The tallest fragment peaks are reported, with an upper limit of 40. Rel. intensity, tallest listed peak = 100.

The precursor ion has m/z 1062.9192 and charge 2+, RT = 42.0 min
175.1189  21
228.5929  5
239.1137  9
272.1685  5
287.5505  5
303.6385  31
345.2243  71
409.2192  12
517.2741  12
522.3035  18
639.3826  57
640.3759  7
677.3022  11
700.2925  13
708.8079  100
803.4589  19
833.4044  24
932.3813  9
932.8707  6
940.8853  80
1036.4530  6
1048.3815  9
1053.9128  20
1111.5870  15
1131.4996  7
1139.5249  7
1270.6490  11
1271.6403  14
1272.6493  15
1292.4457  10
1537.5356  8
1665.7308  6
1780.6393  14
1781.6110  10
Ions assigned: y1 175.1189; y3 345.2243; y5 517.2741; y7 833.4044; y12^2 708.8079; y16^2 940.8853; b9 1048.3815; b11 1292.4457; b15 1780.6393; y12-NH3^2 700.2925; y16-NH3^2 932.3813; precursor-H2O^2 1053.9128
First choice: (carb)-SNGYEDHMAEDC(cam)RGDIGR
ID confidence: very low
Not ruled out: -
Neutral mass: 2123.824 Da

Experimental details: Species in the dataset: Caenorhabditis elegans and Homo sapiens. The digestion used trypsin. Note that the data were acquired on Q Exactive HF with HCD fragmentation.